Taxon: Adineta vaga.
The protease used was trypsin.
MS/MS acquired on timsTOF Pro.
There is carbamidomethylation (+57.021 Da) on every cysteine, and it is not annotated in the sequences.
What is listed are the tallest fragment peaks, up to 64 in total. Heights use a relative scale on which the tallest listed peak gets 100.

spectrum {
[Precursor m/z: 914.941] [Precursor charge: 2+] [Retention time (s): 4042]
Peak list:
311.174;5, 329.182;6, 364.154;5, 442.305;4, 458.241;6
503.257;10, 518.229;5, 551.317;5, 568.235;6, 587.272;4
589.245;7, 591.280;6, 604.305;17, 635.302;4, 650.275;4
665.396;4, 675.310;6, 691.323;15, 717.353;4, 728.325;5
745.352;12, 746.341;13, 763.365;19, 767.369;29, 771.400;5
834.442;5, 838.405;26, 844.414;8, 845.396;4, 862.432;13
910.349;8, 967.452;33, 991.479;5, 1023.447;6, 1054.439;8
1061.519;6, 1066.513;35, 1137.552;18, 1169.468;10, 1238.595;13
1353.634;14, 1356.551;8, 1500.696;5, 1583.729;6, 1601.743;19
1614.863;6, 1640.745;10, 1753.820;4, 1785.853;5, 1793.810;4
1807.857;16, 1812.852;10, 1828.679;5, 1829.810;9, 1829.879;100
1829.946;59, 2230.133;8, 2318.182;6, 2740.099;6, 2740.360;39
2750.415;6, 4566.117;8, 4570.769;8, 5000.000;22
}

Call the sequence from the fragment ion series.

Taking the precursor at m/z 914.941 with its charge of 2+, we get a neutral mass of 1827.867 Da.

Series: y; read from: C-terminus; start: water plus a proton (19.018):
y 503.257: +484.239 = an open gap
y 604.305: +101.048 = T
y 767.369: +163.064 = Y
y 838.405: +71.036 = A
y 967.452: +129.047 = E
y 1066.513: +99.061 = V
y 1137.552: +71.039 = A
y 1238.595: +101.043 = T
y 1353.634: +115.039 = D
y 1500.696: +147.062 = F
y 1601.743: +101.047 = T
Gap from the last y ion to MH+: 227.13 = a gap that may be A + R, or L/I + N, or Q + V (this step gives no order)

b fragments, read from the N-terminus, starting with one proton (1.007):
b 329.182: +328.175 = an open gap
b 591.280: +262.098 = a gap that may be D + F, or M + M (this step gives no order)
b 763.365: +172.085 = a gap that may be A + T (this step gives no order)
b 862.432: +99.067 = V
b 991.479: +129.047 = E
b 1583.729: +592.250 = an open gap
Gap between the last b ion and the whole peptide (MH+, less water): 227.14 = a gap that may be A + R, or L/I + N, or Q + V (this step gives no order)

Between the cleavages of b 1583.729 and y 503.257, by the precursor mass: 257.10 = a gap that may be A + W, or E + Q (this step gives no order)

That gives <gap 227.13>TFDTAVEAYT<gap 257.10><gap 227.14>; these steps do not settle the rest.

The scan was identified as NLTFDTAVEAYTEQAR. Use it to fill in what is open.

227.13 Da is NL, whose residues add up to 227.127.
257.10 Da is EQ, whose residues add up to 257.101.
227.14 Da is AR, whose residues add up to 227.138.
Peptide mass: 1827.864 Da (calculated).

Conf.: secure
What each peak is:
ion	m/z
y9	1066.513
y8	967.452
y6	767.369
y7	838.405
b7	763.365
y14	1601.743
y10	1137.552
y5	604.305
y12	1353.634
b7-NH3	746.341
b8	862.432
y11	1238.595
b7-H2O	745.352
y4	503.257
b8-H2O	844.414
b3	329.182
b5	591.280
b4-H2O	458.241
b14	1583.729
b3-H2O	311.174
b9	991.479
y13	1500.696
b8-NH3	845.396
y5-NH3	587.272